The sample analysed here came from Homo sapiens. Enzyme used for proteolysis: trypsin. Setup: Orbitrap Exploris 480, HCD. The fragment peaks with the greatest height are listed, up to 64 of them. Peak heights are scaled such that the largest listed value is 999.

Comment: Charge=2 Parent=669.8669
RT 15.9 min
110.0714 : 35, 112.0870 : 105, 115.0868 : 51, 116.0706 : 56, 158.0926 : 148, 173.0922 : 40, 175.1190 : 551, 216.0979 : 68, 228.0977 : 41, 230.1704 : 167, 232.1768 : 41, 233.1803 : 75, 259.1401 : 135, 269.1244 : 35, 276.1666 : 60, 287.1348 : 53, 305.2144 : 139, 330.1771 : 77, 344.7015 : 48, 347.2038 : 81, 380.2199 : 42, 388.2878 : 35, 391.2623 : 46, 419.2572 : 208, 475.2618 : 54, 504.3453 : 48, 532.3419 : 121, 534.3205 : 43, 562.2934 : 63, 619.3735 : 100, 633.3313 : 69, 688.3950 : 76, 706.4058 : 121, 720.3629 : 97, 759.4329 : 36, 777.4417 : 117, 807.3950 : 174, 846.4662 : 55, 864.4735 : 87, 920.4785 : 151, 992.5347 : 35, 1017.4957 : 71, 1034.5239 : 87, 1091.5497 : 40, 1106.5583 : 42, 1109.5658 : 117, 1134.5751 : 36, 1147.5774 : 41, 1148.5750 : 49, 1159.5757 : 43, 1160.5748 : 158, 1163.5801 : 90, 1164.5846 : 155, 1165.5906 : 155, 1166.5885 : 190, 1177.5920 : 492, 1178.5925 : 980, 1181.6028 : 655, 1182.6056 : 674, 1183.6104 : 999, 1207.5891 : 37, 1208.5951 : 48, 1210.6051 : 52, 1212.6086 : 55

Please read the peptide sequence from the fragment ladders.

The neutral mass is 1337.719 Da for the 2+ precursor at m/z 669.8669.

The y series goes from the C-terminus, and its starting value is water plus a proton (19.018):
y1 175.1190: +156.1012 = R
y2 276.1666: +101.0476 = T
y3 347.2038: +71.0372 = A
y4 475.2618: +128.0580 = Q
y5 562.2934: +87.0316 = S
y6 633.3313: +71.0379 = A
y7 720.3629: +87.0316 = S
y8 807.3950: +87.0321 = S
y9 920.4785: +113.0835 = L/I
Spacing between the final y ion and MH+: 418.25 = N with the terminal +304.21

The b-ion series, read from the N-terminus, with a start of 1.007 (one proton):
b1 419.2572: +418.2499 = N with the terminal +304.21
b2 532.3419: +113.0847 = L/I
b3 619.3735: +87.0316 = S
b4 706.4058: +87.0323 = S
b5 777.4417: +71.0359 = A
b6 864.4735: +87.0318 = S
b7 992.5347: +128.0612 = Q
Taking water and the last b ion from MH+ leaves 328.18 = a gap of unknown composition

(tmtpro)-NLSSASQATR, calculated mass 1337.722 Da, is the peptide that was matched. Note that the steps do not separate L from I.

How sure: 99%
Ions assigned:
- imm R-NH3, 112.09
- y(1)-NH3, 158.09
- y(1), 175.12
- y(2)-NH3, 259.14
- ASQ-H2O internal, 269.12
- y(2), 276.17
- ASQ internal, 287.13
- intact tag, 305.21
- y(3)-NH3, 330.18
- y(3), 347.20
- a(1), 391.26
- b(1), 419.26
- y(4), 475.26
- a(2), 504.35
- b(2), 532.34
- y(5), 562.29
- b(3), 619.37
- y(6), 633.33
- b(4)-H2O, 688.40
- b(4), 706.41
- y(7), 720.36
- b(5)-H2O, 759.43
- b(5), 777.44
- y(8), 807.40
- b(6)-H2O, 846.47
- b(6), 864.47
- y(9), 920.48
- b(7), 992.53